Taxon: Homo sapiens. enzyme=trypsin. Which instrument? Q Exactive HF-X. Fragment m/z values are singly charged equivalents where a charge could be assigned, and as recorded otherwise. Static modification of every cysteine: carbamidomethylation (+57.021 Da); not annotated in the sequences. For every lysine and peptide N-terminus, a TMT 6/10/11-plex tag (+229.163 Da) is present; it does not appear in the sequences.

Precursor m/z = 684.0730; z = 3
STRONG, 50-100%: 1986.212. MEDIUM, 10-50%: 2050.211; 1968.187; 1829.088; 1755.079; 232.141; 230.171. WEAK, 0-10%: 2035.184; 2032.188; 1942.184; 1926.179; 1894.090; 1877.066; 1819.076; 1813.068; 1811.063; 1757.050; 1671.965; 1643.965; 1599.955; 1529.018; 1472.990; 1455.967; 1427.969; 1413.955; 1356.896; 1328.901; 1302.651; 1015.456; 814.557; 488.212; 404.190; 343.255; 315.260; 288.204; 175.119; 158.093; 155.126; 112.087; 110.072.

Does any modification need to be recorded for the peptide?
Yes, as follows: oxidation on M10.

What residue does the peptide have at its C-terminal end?
R = arginine.

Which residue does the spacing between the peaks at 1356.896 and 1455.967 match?
The residue mass of valine (V) is 99.068, which matches the gap of 99.071.

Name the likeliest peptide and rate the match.
IKNAGGKVTM[Oxidation]DGR
Estimated confidence: very strong, 99%

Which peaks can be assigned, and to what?
175.119 y_1 +R, 232.141 y_2 +G, 343.255 b_1 +I, 814.557 b_3 +KN, 1356.896 b_7, 1455.967 b_8 +V, 1819.076 b_11 +TM[Oxidation]D, 158.093 y_1-NH3, 1643.965 y_12-CH4SO, 1755.079 b_11-CH4SO, 315.260 a_1, 1328.901 a_7, 1427.969 a_8, 2050.211 p, 112.087 imm(R-NH3), 230.171 tag ion

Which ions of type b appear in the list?
b1, b3, b7, b8 and b11.

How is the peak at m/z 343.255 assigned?
m/z 343.255 is due to b_1, that is, the first residue (I), charge 1+.

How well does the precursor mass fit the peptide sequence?
Against the calculated m/z of 684.0731, the error is -0.1 ppm.